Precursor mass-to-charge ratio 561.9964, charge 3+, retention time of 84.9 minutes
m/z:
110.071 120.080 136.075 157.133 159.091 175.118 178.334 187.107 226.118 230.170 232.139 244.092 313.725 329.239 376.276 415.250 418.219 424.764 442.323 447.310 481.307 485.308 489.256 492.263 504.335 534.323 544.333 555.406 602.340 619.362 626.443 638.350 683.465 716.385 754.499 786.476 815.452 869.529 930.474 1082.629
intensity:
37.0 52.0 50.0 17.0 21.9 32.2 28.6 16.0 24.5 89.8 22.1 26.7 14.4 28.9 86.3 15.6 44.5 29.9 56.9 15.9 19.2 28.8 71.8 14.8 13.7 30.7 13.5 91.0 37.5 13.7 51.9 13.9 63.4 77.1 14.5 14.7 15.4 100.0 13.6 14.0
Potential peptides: {"[TMT6plex]-VLLAGADVNLAWGR": "99%"}
Molecular formula: C74[13C]4H127N20[15N]O20
Calculated mass: 1682.9671 Da
Matched intensity: 60%
Backbone bonds with an ion: 13 of 13
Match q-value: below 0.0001
Source protein: ATP-binding cassette sub-family F member 3 (ABCF3, Q9NUQ8)
Residues: 191-204
Species: Homo sapiens
Observed mass: 1682.967 Da
Order not shown by the fragments: none
Fragment annotation: immonium W at 159.091; y1 at 175.118; intact tag at 230.170; y2 at 232.139; internal-GAD at 244.092; b1 at 329.239; y3 at 418.219; b2 at 442.323; y4 at 489.256; b3 at 555.406; y5 at 602.340; b4 at 626.443; b5 at 683.465; y6 at 716.385; b6 at 754.499; y7 at 815.452; b7 at 869.529; y8 at 930.474

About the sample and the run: The sample originates from Homo sapiens. Recorded for this sample: material: cultured cells. Proteolysis was carried out with trypsin. Instrument and fragmentation method: Orbitrap Fusion Lumos, HCD.